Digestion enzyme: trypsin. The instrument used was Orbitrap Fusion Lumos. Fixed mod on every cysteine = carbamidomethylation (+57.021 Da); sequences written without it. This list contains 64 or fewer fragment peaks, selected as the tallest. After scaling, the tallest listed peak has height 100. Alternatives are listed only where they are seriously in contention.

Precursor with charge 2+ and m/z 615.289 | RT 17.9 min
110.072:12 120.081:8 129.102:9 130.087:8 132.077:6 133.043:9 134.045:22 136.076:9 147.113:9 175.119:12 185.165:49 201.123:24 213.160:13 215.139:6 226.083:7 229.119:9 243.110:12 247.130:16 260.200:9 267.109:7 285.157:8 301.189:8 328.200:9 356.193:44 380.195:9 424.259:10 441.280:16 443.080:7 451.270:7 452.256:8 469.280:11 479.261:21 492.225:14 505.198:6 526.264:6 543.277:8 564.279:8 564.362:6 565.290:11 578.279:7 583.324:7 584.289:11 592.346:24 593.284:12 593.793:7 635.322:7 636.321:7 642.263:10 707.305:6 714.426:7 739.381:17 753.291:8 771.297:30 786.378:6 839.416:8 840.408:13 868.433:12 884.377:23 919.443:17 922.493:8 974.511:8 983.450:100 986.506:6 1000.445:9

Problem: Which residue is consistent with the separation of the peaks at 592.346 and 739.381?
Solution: A difference of 147.035 is observed; it matches methionine (M) with oxidation, residue mass 147.035.

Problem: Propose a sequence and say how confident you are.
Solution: VIEHIM(+15.99)EDLD [very strong, 99%]

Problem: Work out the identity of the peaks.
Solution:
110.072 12 imm. H
120.081 8 none
129.102 9 none
130.087 8 none
132.077 6 none
133.043 9 none
134.045 22 y(1)
136.076 9 none
147.113 9 none
175.119 12 none
185.165 49 a(2)
201.123 24 none
213.160 13 b(2)
215.139 6 none
226.083 7 none
229.119 9 y(2)-H2O
243.110 12 none
247.130 16 y(2)
260.200 9 none
267.109 7 none
285.157 8 none
301.189 8 none
328.200 9 none
356.193 44 none
380.195 9 int(IEH)
424.259 10 none
441.280 16 none
443.080 7 none
451.270 7 a(4)
452.256 8 none
469.280 11 none
479.261 21 b(4)
492.225 14 b(8)++
505.198 6 int(IM(+15.99)ED)
526.264 6 none
543.277 8 none
564.279 8 none
564.362 6 none
565.290 11 none
578.279 7 none
583.324 7 none
584.289 11 none
592.346 24 b(5)
593.284 12 none
593.793 7 none
635.322 7 none
636.321 7 none
642.263 10 none
707.305 6 none
714.426 7 none
739.381 17 b(6)
753.291 8 none
771.297 30 none
786.378 6 none
839.416 8 none
840.408 13 none
868.433 12 none
884.377 23 none
919.443 17 none
922.493 8 none
974.511 8 none
983.450 100 b(8)
986.506 6 none
1000.445 9 none

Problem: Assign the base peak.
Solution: m/z 983.450 is due to b(8), that is, the first 8 residues (VIEHIMED), charge 1+.

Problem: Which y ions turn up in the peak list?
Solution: y1 and y2.

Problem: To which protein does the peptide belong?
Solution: Protein S100-A9 (S100A9, P06702), residues 58 to 67.